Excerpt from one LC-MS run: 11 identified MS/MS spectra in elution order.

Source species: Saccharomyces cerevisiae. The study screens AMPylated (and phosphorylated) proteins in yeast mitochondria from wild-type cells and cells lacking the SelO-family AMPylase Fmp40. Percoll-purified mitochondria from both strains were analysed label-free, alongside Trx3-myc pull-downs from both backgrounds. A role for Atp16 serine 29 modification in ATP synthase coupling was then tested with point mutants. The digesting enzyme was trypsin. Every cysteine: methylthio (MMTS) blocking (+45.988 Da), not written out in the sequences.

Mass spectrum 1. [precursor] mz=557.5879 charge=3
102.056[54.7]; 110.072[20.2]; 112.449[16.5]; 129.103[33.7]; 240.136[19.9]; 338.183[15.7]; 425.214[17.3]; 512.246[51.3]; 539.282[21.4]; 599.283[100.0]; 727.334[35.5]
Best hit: EKLDAEEEQSSSYR [good]
Modifications: none
Calculated monoisotopic mass: 1669.7431 Da
Share of listed intensity explained: 82%
Neutral mass: 1669.742 Da
Order not fixed by the main ion series: E1-E8, Y13-R14
Peaks accounted for: 338.183 (y2 +YR) | 425.214 (y3 +S) | 512.246 (y4 +S) | 599.283 (y5 +S) | 727.334 (y6 +Q) | 240.136 (b2-H2O) | 539.282 (b5-H2O) | 102.056 (a1)

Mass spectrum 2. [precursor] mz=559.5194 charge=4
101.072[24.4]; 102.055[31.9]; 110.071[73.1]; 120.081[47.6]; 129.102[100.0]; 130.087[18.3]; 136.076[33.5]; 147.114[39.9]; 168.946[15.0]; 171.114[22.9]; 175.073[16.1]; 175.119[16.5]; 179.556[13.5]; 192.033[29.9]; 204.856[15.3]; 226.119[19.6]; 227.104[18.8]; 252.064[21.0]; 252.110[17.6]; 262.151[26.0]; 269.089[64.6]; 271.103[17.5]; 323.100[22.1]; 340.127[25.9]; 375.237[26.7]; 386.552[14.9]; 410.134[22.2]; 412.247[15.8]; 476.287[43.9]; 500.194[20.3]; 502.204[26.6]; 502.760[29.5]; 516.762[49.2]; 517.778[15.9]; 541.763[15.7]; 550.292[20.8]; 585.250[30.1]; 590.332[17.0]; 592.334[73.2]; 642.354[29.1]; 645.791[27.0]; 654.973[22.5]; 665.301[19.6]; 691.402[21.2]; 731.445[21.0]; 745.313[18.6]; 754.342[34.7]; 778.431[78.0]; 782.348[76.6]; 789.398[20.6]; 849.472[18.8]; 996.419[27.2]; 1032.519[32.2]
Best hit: KDPEPTHNIPTDADNNTLSR [good]
Modifications: none
Calculated monoisotopic mass: 2234.0564 Da
Share of listed intensity explained: 22%
Neutral mass: 2234.048 Da
Order not fixed by the main ion series: K1-I9, P10-N15
Peaks accounted for: 175.119 (y1 +R) | 262.151 (y2 +S) | 375.237 (y3 +L) | 476.287 (y4 +T) | 590.332 (y5 +N) | 1032.519 (b9) | 516.762 (b9 2+) | 226.119 (b2-H2O) | 227.104 (b2-NH3) | 102.055 (immonium E) | 110.071 (immonium H)

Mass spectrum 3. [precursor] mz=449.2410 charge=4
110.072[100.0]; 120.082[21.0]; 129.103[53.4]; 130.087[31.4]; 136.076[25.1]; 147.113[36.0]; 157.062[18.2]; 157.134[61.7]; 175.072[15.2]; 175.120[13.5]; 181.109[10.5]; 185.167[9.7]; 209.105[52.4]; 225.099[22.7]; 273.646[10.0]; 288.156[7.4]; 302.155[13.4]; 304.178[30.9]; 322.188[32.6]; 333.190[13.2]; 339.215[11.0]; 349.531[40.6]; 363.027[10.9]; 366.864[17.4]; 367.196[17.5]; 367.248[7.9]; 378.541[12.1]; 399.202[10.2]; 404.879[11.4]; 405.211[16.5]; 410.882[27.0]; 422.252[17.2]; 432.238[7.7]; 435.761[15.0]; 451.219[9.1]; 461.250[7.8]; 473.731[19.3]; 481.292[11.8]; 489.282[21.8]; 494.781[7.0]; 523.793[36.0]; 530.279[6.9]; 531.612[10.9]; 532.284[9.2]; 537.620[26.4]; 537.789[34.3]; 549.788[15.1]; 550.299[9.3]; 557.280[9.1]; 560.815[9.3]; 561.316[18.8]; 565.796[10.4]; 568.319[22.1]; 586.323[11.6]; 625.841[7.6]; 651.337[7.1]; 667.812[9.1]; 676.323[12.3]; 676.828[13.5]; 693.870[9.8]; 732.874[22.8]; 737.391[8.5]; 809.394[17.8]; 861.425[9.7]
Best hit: AIHSHGAPFRPEYALK [good]
Modifications: none
Calculated monoisotopic mass: 1792.9373 Da
Share of listed intensity explained: 39%
Neutral mass: 1792.935 Da
Order not fixed by the main ion series: A1-H3, S4-H5, P8-R10, E12-L15
Peaks accounted for: 147.113 (y1 +K) | 560.815 (y9 2+) | 322.188 (b3 +AIH) | 273.646 (b5 2+ +SH) | 302.155 (b6 2+ +G) | 537.789 (b10 2+) | 586.323 (b11 2+ +P) | 129.103 (y1-H2O) | 130.087 (y1-NH3) | 304.178 (b3-H2O) | 157.134 (a2) | 530.279 (int FRPE) | 110.072 (immonium H) | 120.082 (immonium F) | 136.076 (immonium Y)

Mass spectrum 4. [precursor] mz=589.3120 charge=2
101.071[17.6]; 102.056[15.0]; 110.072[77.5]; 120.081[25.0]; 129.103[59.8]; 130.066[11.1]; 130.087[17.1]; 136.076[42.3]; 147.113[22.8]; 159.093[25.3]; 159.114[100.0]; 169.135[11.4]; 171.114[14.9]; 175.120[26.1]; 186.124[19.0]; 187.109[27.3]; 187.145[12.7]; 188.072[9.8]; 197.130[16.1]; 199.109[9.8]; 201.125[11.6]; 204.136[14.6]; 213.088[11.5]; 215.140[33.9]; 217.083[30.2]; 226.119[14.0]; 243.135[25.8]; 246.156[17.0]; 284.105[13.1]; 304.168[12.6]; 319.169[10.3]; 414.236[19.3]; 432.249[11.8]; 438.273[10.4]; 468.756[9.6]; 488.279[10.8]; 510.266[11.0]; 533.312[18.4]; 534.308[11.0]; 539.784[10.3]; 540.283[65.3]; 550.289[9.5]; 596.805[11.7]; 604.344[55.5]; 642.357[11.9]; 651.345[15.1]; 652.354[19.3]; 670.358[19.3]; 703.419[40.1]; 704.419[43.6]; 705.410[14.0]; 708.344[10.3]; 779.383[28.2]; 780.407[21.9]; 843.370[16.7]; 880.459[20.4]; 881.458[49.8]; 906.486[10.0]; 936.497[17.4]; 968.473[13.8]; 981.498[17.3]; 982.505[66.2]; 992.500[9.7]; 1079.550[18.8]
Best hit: VPTTQYLEAR [good]
Modifications: none
Calculated monoisotopic mass: 1176.6139 Da
Share of listed intensity explained: 15%
Neutral mass: 1176.609 Da
Order not fixed by the main ion series: T4-Q5, L7-E8
Peaks accounted for: 175.120 (y1 +R) | 246.156 (y2 +A) | 488.279 (y4 +LE) | 651.345 (y5 +Y) | 880.459 (y7 +TQ) | 981.498 (y8 +T) | 539.784 (y9 2+ +P) | 197.130 (b2 +VP) | 169.135 (a2) | 101.071 (immonium Q) | 102.056 (immonium E) | 136.076 (immonium Y)

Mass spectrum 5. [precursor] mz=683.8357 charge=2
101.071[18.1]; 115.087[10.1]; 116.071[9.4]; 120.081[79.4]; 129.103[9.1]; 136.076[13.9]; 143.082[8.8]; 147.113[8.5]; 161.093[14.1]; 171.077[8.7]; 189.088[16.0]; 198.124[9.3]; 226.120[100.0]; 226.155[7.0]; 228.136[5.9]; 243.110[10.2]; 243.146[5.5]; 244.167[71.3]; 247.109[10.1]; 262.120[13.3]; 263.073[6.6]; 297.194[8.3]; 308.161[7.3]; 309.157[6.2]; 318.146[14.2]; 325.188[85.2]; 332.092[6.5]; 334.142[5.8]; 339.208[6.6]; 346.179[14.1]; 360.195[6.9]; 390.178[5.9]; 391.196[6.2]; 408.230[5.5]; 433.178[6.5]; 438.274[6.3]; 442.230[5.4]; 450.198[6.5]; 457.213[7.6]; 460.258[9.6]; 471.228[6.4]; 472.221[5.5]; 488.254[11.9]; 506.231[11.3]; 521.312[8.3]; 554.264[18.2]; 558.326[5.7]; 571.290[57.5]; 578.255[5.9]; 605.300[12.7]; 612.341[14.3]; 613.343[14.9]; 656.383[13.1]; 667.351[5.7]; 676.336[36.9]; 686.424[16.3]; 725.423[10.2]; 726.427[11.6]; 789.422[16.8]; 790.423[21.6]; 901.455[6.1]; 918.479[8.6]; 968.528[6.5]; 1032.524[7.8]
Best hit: STFNQIAVM[Oxidation]DPK [firm]
Modifications: oxidation on M9
Calculated monoisotopic mass: 1365.6599 Da
Share of listed intensity explained: 39%
Neutral mass: 1365.657 Da
Order not fixed by the main ion series: S1-T2, F3-N4, M9-D10
Peaks accounted for: 147.113 (y1 +K) | 244.167 (y2 +P) | 506.231 (y4 +M[Oxidation]D) | 605.300 (y5 +V) | 676.336 (y6 +A) | 789.422 (y7 +I) | 189.088 (b2 +ST) | 450.198 (b4 +FN) | 578.255 (b5 +Q) | 129.103 (y1-H2O) | 226.155 (y2-H2O) | 442.230 (y4-CH4SO) | 612.341 (y6-CH4SO) | 725.423 (y7-CH4SO) | 171.077 (b2-H2O) | 318.146 (b3-H2O) | 433.178 (b4-NH3) | 161.093 (a2) | 308.161 (a3) | 390.178 (int FNQ) | 101.071 (immonium Q) | 120.081 (immonium F)

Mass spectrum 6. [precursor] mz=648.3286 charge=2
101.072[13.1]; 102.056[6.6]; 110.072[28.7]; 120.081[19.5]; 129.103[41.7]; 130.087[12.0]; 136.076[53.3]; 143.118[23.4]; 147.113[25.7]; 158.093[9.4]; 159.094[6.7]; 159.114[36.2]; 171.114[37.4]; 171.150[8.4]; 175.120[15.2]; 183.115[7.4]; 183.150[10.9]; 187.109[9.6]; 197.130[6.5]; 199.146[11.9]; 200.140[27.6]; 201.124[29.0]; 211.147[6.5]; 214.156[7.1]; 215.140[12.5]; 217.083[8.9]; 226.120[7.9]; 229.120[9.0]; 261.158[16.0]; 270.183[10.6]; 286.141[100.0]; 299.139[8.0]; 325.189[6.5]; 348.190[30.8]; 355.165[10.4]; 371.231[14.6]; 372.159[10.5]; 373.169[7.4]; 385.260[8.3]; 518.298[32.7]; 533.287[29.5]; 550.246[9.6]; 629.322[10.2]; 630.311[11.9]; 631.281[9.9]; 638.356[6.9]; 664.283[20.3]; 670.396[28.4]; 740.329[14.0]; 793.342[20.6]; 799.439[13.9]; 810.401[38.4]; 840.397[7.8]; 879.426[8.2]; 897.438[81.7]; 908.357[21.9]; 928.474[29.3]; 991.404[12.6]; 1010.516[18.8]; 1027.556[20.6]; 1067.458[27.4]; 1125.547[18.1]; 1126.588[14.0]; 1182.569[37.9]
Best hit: LGDLSYEGLSNK [firm]
Modifications: none
Calculated monoisotopic mass: 1294.6405 Da
Share of listed intensity explained: 52%
Neutral mass: 1294.643 Da
Order not fixed by the main ion series: Y6-E7, G8-L9
Peaks accounted for: 147.113 (y1 +K) | 261.158 (y2 +N) | 348.190 (y3 +S) | 518.298 (y5 +GL) | 810.401 (y7 +YE) | 897.438 (y8 +S) | 1010.516 (y9 +L) | 1125.547 (y10 +D) | 1182.569 (y11 +G) | 171.114 (b2 +LG) | 286.141 (b3 +D) | 129.103 (y1-H2O) | 130.087 (y1-NH3) | 629.322 (y6-H2O) | 630.311 (y6-NH3) | 879.426 (y8-H2O) | 143.118 (a2) | 183.115 (int LS-H2O) | 201.124 (int LS) | 229.120 (int DL) | 102.056 (immonium E) | 136.076 (immonium Y)

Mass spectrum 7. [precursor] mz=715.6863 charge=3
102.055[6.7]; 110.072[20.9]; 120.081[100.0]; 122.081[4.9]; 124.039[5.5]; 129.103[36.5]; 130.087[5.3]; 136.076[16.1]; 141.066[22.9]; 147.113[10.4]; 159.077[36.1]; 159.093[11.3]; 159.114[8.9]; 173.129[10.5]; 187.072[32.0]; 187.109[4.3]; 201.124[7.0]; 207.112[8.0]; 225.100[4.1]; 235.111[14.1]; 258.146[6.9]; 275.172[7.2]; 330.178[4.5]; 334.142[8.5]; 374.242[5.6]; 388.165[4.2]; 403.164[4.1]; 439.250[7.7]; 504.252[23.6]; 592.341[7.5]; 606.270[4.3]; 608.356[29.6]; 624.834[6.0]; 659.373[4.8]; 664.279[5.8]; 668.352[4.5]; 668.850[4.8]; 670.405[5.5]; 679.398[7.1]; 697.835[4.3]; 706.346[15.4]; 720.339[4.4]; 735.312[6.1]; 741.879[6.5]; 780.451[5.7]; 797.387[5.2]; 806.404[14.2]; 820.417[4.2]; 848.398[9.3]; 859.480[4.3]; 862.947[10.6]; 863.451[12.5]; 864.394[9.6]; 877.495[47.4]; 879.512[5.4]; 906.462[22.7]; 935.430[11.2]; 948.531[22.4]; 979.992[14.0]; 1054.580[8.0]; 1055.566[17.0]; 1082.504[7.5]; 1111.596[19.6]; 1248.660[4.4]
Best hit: GEFSLEFSHYAPTAPHVQK [firm]
Modifications: none
Calculated monoisotopic mass: 2144.0327 Da
Share of listed intensity explained: 72%
Neutral mass: 2144.037 Da
Order not fixed by the main ion series: G1-E2, P12-T13, P15-H16
Peaks accounted for: 147.113 (y1 +K) | 275.172 (y2 +Q) | 374.242 (y3 +V) | 608.356 (y5 +PH) | 679.398 (y6 +A) | 877.495 (y8 +PT) | 439.250 (y8 2+) | 948.531 (y9 +A) | 1111.596 (y10 +Y) | 1248.660 (y11 +H) | 624.834 (y11 2+) | 668.352 (y12 2+ +S) | 741.879 (y13 2+ +F) | 806.404 (y14 2+ +E) | 862.947 (y15 2+ +L) | 906.462 (y16 2+ +S) | 979.992 (y17 2+ +F) | 187.072 (b2 +GE) | 334.142 (b3 +F) | 129.103 (y1-H2O) | 130.087 (y1-NH3) | 258.146 (y2-NH3) | 859.480 (y8-H2O) | 403.164 (b4-H2O) | 159.077 (a2) | 173.129 (int SL-CO) | 201.124 (int SL) | 207.112 (int FS-CO) | 225.100 (int SH) | 235.111 (int FS) | 388.165 (int SHY) | 102.055 (immonium E) | 110.072 (immonium H) | 120.081 (immonium F) | 136.076 (immonium Y) | 668.850 (y12 2+ M+1) | 863.451 (y15 2+ M+1)

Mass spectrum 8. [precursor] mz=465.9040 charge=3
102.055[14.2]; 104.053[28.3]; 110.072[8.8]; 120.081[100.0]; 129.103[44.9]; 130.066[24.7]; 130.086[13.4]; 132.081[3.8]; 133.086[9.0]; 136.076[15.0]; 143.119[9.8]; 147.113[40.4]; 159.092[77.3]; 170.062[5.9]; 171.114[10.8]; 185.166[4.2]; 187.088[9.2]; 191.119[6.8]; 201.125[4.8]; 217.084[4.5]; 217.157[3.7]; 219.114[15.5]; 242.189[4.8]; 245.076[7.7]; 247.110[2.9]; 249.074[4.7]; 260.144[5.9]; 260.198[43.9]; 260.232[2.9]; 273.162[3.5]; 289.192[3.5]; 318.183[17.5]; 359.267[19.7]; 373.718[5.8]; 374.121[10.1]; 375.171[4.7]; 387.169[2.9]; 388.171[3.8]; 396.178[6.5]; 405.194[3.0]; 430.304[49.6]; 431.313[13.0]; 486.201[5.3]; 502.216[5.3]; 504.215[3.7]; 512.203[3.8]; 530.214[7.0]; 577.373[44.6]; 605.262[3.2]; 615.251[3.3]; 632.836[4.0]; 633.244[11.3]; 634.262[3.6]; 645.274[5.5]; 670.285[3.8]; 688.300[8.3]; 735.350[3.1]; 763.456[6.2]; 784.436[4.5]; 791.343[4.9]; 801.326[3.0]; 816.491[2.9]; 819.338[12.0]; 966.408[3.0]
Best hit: MKDEEWFAVLK [firm]
Modifications: none
Calculated monoisotopic mass: 1394.6904 Da
Share of listed intensity explained: 77%
Neutral mass: 1394.690 Da
Order not fixed by the main ion series: none
Peaks accounted for: 147.113 (y1 +K) | 260.198 (y2 +L) | 359.267 (y3 +V) | 430.304 (y4 +A) | 577.373 (y5 +F) | 289.192 (y5 2+) | 763.456 (y6 +W) | 632.836 (y10 2+) | 260.144 (b2 +MK) | 375.171 (b3 +D) | 504.215 (b4 +E) | 819.338 (b6 +EW) | 966.408 (b7 +F) | 129.103 (y1-H2O) | 130.086 (y1-NH3) | 242.189 (y2-H2O) | 373.718 (y6-NH3 2+) | 486.201 (b4-H2O) | 615.251 (b5-H2O) | 801.326 (b6-H2O) | 791.343 (a6) | 143.119 (int AV-CO) | 171.114 (int AV) | 191.119 (int FA-CO) | 217.084 (int DE-CO) | 219.114 (int FA) | 245.076 (int DE) | 318.183 (int FAV) | 374.121 (int DEE) | 405.194 (int WFA) | 502.216 (int KDEE) | 102.055 (immonium E) | 104.053 (immonium M) | 120.081 (immonium F) | 159.092 (immonium W)

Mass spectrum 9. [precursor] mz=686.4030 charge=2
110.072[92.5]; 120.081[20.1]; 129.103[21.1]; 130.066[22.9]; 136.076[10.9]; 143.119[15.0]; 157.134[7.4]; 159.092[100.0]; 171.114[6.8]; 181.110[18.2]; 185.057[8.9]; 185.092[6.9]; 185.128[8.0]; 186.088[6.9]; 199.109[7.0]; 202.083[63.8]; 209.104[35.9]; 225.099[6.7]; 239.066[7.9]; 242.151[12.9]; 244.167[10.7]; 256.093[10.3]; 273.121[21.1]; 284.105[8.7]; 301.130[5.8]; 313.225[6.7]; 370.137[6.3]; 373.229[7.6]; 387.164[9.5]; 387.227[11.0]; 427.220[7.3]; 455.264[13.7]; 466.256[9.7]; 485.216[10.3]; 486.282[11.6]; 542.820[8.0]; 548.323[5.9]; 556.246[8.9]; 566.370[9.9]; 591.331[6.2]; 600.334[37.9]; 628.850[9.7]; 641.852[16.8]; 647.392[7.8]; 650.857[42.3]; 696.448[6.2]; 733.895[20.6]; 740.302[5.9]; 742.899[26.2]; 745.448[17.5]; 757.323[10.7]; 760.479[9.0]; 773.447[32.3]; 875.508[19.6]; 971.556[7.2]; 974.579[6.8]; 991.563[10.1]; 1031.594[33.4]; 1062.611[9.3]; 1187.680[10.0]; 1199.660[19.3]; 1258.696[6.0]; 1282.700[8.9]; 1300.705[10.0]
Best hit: IAGVGVDIVYLPR [good]
Modifications: none
Calculated monoisotopic mass: 1370.7922 Da
Share of listed intensity explained: 13%
Neutral mass: 1370.791 Da
Order not fixed by the main ion series: Y10-R13
Peaks accounted for: 548.323 (y4) | 647.392 (y5 +V) | 760.479 (y6 +I) | 875.508 (y7 +D) | 974.579 (y8 +V) | 1031.594 (y9 +G) | 1187.680 (y11 +GV) | 1258.696 (y12 +A) | 185.128 (b2 +IA) | 242.151 (b3 +G) | 157.134 (a2) | 136.076 (immonium Y)

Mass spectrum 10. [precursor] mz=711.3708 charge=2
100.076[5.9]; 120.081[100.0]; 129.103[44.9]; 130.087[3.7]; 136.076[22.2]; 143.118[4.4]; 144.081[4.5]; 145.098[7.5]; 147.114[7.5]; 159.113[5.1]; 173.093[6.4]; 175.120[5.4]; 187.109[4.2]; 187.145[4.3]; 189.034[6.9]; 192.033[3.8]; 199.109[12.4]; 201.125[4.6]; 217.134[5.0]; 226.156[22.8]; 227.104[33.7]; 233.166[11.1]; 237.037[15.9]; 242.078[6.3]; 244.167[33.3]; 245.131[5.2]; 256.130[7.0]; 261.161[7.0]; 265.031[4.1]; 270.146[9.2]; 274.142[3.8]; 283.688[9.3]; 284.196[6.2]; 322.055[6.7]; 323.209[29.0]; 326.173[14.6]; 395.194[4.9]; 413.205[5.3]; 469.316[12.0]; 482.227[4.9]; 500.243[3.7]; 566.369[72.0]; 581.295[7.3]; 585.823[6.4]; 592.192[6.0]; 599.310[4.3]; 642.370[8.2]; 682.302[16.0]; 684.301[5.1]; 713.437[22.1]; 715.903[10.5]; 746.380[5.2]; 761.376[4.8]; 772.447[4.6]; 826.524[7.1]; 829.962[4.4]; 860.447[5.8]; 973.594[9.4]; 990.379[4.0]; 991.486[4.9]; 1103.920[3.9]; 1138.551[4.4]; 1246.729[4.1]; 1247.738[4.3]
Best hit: GLIFMVDSTVDPK [firm]
Modifications: none
Calculated monoisotopic mass: 1420.7272 Da
Share of listed intensity explained: 34%
Neutral mass: 1420.727 Da
Order not fixed by the main ion series: G1-I3, D7-D11
Peaks accounted for: 147.114 (y1 +K) | 244.167 (y2 +P) | 761.376 (y7) | 860.447 (y8 +V) | 991.486 (y9 +M) | 1138.551 (y10 +F) | 284.196 (b3 +GLI) | 129.103 (y1-H2O) | 130.087 (y1-NH3) | 226.156 (y2-H2O) | 143.118 (a2) | 413.205 (int TVDP) | 120.081 (immonium F)

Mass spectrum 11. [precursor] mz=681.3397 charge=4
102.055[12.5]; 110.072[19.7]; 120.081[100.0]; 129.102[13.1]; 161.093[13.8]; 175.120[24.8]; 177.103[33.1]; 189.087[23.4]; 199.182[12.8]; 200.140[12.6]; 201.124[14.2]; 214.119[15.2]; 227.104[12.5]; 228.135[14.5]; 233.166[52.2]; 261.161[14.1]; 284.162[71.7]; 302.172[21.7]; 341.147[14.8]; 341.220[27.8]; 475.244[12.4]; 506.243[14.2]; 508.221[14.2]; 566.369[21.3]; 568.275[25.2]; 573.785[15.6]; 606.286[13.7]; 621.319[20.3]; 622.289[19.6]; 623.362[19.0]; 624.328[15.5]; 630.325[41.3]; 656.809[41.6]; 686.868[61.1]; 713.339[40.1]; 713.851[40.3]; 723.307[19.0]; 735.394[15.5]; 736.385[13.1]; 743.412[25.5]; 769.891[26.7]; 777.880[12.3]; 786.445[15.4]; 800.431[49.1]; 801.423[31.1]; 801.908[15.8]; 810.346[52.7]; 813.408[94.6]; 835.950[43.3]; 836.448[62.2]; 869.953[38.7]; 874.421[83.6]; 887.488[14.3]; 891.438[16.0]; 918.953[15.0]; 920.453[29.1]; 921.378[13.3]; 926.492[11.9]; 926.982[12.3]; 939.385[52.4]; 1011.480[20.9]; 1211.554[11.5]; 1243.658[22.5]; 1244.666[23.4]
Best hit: ALHDISGIDHSLILNALESTNSMDR [good]
Modifications: none
Calculated monoisotopic mass: 2721.3392 Da
Share of listed intensity explained: 31%
Neutral mass: 2721.330 Da
Order not fixed by the main ion series: A1-S11, T20-N21, S22-D24
Peaks accounted for: 175.120 (y1 +R) | 508.221 (y4 +SMD) | 723.307 (y6 +TN) | 810.346 (y7 +S) | 939.385 (y8 +E) | 573.785 (b11 2+) | 630.325 (b12 2+ +L) | 686.868 (b13 2+ +I) | 743.412 (b14 2+ +L) | 800.431 (b15 2+ +N) | 835.950 (b16 2+ +A) | 921.378 (y8-H2O) | 621.319 (b12-H2O 2+) | 341.220 (int ILN) | 102.055 (immonium E) | 110.072 (immonium H) | 836.448 (b16 2+ M+1)